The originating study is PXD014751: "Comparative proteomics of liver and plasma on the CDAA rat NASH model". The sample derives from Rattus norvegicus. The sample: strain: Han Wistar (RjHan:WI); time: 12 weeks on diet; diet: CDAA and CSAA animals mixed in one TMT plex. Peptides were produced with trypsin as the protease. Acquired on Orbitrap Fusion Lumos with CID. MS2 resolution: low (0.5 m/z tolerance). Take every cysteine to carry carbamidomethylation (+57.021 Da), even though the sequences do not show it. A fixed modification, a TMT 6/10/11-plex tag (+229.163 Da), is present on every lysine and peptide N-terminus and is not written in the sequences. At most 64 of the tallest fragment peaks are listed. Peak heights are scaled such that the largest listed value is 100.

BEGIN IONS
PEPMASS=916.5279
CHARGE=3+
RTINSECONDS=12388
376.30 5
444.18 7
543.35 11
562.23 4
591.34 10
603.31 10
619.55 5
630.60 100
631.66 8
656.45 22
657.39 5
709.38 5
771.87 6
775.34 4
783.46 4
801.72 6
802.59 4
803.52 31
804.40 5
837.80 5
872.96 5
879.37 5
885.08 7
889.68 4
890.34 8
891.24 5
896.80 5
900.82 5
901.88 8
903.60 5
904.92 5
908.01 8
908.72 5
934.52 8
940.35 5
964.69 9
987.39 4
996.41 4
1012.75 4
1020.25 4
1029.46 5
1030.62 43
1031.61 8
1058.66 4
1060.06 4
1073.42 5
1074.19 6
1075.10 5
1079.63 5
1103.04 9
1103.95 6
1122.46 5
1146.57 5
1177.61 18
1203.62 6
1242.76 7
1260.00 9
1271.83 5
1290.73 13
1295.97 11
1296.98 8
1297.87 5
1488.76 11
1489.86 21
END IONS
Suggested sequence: LFEISDIVVQDPSKDVGAK
Probability correct: 0.98
Modifications: only the fixed ones
Elemental formula: C116[13C]12H210N25[15N]3O37
Monoisotopic mass: 2746.5725 Da
Bonds covered: 5 of 18
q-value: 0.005
Measured neutral mass: 2746.562 Da
Residues the ladder does not order: L1-D6, I7-V8, V9-D11, P12-D15, V16-A18
Peak annotations:
ion	m/z
y1 +K	376.30
y4 +VGA	603.31
y8	1260.00
y8++	630.60
b6	934.52
b8 +IV	1146.57
b11 +VQD	1488.76
y6-NH3	1058.66
y8-NH3	1242.76
b18-H2O++	1177.61
a3	591.34